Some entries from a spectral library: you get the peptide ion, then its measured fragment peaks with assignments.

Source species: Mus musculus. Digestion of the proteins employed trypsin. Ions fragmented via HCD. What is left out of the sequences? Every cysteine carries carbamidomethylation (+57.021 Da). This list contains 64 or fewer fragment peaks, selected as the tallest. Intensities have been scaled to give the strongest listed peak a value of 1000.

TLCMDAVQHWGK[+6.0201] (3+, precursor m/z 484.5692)
101.072 | 159 "Imm-Q"
102.056 | 43
104.054 | 58 "Imm-M"
105.034 | 15
110.072 | 135 "Imm-H"
114.092 | 14
116.017 | 35
120.081 | 239
125.072 | 15
129.067 | 17
129.103 | 75
130.066 | 57
131.118 | 44
133.044 | 213 "Imm-C(cam)"
133.087 | 21
135.123 | 124 "y_1-H2O"
136.076 | 155
136.107 | 65 "y_1-NH3"
142.123 | 68
143.118 | 100
147.114 | 23
153.134 | 118 "y_1"
159.078 | 17
159.092 | 72 "Imm-W"
169.134 | 21
187.145 | 1000 "a_2"
197.072 | 19
197.130 | 18 "b_2-H2O"
199.054 | 59
201.070 | 39
201.124 | 77
210.155 | 113 "y_2"
215.140 | 98 "b_2"
216.081 | 350
233.165 | 20
243.133 | 15
247.076 | 21 "internal MD"
249.100 | 41
264.084 | 87 "internal CM-CO"
266.125 | 35 "internal QH"
269.103 | 14
274.124 | 16 "internal LC"
292.079 | 43 "internal CM"
296.151 | 39 "internal HW-CO"
310.177 | 19
318.112 | 35 "internal MDA"
324.146 | 73 "internal HW"
340.260 | 15
365.197 | 17 "internal VQH"
396.234 | 146 "y_3"
407.106 | 140 "internal CMD"
473.745 | 14 "y_8++"
478.142 | 16 "internal CMDA"
492.203 | 14
533.297 | 123 "y_4"
551.258 | 50
643.339 | 35
644.328 | 76 "y_5-NH3"
661.350 | 38 "y_5"
709.429 | 14
737.337 | 19
760.424 | 69 "y_6"
831.455 | 53 "y_7"
946.492 | 93 "y_8"
Confidence: confident